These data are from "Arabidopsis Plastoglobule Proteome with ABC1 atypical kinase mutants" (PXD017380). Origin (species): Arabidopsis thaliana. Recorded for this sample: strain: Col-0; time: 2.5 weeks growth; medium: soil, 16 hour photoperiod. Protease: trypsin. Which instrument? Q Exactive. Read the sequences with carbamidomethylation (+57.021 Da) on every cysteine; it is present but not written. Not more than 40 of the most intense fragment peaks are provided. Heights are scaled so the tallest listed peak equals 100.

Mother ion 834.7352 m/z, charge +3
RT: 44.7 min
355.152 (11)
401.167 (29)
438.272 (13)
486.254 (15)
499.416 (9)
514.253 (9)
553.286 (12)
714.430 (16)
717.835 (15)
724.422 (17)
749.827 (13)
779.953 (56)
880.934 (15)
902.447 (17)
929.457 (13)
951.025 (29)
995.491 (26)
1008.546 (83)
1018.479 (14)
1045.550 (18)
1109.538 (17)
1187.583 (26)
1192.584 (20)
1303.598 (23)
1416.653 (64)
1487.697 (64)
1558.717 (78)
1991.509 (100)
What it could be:
1. GIDDIMVSLAANDGIDW[+15.9949]FDYKK: 40%
Neutral mass: 2501.184 Da
Peak labels:
  401.167 b4
  438.272 y3
  486.254 a5
  514.253 b5
  902.447 y6
  929.457 y16²⁺
  1187.583 y9
  1416.653 y11
  1487.697 y12
  1558.717 y13